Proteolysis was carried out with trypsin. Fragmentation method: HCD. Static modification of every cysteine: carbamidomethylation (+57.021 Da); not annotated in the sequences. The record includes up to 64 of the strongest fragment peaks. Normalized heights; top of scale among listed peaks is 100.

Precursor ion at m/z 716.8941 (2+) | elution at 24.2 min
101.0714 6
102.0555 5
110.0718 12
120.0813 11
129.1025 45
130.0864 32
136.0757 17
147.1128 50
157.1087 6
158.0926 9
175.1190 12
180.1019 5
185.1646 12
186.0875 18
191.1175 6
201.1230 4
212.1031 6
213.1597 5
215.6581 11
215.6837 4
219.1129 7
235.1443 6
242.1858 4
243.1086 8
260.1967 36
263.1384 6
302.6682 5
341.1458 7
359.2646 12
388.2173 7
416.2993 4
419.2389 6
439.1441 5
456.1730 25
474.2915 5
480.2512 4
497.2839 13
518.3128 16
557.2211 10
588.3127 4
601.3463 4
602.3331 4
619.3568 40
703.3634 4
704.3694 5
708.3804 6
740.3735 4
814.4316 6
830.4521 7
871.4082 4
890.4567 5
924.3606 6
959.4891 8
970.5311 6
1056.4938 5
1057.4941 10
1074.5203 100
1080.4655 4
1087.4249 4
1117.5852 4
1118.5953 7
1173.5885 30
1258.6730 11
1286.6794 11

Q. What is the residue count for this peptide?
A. 12 residues in total.

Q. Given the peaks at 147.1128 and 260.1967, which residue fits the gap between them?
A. The observed gap, 113.0839, agrees with the residue mass of leucine or isoleucine (L/I), 113.0841.

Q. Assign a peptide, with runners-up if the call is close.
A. RYVVTPNEDVIK (99%)

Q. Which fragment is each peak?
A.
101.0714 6 none
102.0555 5 immonium E
110.0718 12 none
120.0813 11 none
129.1025 45 y1-H2O
130.0864 32 y1-NH3
136.0757 17 immonium Y
147.1128 50 y1
157.1087 6 none
158.0926 9 none
175.1190 12 none
180.1019 5 none
185.1646 12 int(VI-CO)
186.0875 18 none
191.1175 6 none
201.1230 4 int(VT)
212.1031 6 int(PN)
213.1597 5 int(VI)
215.6581 11 none
215.6837 4 none
219.1129 7 none
235.1443 6 int(YV-CO)
242.1858 4 y2-H2O
243.1086 8 none
260.1967 36 y2
263.1384 6 int(YV)
302.6682 5 none
341.1458 7 int(PNE)
359.2646 12 y3
388.2173 7 none
416.2993 4 none
419.2389 6 b3
439.1441 5 none
456.1730 25 int(PNED)
474.2915 5 y4
480.2512 4 b8(2+)
497.2839 13 none
518.3128 16 b4
557.2211 10 none
588.3127 4 none
601.3463 4 b5-H2O
602.3331 4 b5-NH3
619.3568 40 b5
703.3634 4 none
704.3694 5 none
708.3804 6 precursor-NH3(2+)
740.3735 4 none
814.4316 6 y7
830.4521 7 b7
871.4082 4 none
890.4567 5 none
924.3606 6 none
959.4891 8 b8
970.5311 6 none
1056.4938 5 none
1057.4941 10 b9-NH3
1074.5203 100 b9
1080.4655 4 none
1087.4249 4 none
1117.5852 4 none
1118.5953 7 none
1173.5885 30 b10
1258.6730 11 y11-H2O
1286.6794 11 b11

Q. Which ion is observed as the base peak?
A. It is b9 at m/z 1074.5203: the first 9 residues (RYVVTPNED), charge 1+.

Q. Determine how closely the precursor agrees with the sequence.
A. The theoretical value, m/z 716.8934, yields a relative error of +1.0 ppm.

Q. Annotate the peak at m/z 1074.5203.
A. m/z 1074.5203 is due to b9, that is, the first 9 residues (RYVVTPNED), charge 1+.

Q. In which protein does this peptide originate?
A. Vesicle associated membrane protein vamp (EmuJ_001122200, A0A068YJK7), residues 174 to 185.